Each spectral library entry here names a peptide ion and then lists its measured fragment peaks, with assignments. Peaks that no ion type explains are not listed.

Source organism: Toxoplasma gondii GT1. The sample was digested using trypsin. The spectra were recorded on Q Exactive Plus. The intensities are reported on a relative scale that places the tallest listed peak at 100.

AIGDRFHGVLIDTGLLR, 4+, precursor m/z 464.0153
157.1329 : 32% [a2]
175.1182 : 64% [y1]
288.2011 : 94% [y2]
401.2893 : 24% [y3]
427.7160 : 98% [b8++]
458.3090 : 86% [y4]
477.2521 : 100% [b9++]
533.7930 : 74% [b10++]
559.3603 : 20% [y5]
647.8524 : 16% [b12++]
656.3803 : 15% [y6-H2O]
Reliability: 0.99